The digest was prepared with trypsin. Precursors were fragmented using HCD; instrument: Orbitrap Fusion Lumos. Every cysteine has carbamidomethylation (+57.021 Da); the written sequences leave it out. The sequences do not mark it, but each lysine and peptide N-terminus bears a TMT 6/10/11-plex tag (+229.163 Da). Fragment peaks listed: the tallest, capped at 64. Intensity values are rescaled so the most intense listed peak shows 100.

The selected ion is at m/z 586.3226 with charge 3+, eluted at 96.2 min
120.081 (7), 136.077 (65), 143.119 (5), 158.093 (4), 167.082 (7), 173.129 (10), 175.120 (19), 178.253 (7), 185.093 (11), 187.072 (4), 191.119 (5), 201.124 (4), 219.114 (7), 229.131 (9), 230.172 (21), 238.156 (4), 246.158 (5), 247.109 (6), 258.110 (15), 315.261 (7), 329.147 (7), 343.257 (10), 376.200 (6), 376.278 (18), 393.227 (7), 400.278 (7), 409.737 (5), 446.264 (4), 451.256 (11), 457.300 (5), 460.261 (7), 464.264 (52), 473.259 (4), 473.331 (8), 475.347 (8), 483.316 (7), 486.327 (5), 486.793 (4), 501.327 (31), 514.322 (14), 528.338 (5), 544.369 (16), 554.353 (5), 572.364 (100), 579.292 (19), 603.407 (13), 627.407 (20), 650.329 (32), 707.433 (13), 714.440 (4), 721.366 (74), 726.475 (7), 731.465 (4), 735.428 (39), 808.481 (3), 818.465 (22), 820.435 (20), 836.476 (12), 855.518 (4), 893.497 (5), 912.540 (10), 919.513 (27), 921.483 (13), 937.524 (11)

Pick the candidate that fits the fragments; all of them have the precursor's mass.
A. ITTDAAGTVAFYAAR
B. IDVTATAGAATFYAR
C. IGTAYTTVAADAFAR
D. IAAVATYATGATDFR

C, which is IGTAYTTVAADAFAR.

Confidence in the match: very high
Assigned peaks: y1 +R (175.120), y2 +A (246.158), y3 +F (393.227), y4 +A (464.264), y5 +D (579.292), y6 +A (650.329), y7 +A (721.366), y8 +V (820.435), y9 +T (921.483), b1 +I (343.257), b2 +G (400.278), b3 +T (501.327), b4 +A (572.364), b5 +Y (735.428), b6 +T (836.476), b7 +T (937.524), y1-NH3 (158.093), y2-NH3 (229.131), y3-NH3 (376.200), b3-H2O (483.316), b4-H2O (554.353), b6-H2O (818.465), b7-H2O (919.513), a1 (315.261), a3 (473.331), a4 (544.369), a5 (707.433), a6 (808.481), int. TV-CO (173.129), int. AD (187.072), int. AF-CO (191.119), int. TV (201.124), int. AF (219.114), int. AAD (258.110), int. AADA (329.147), immonium F (120.081), immonium Y (136.077), intact tag (230.172)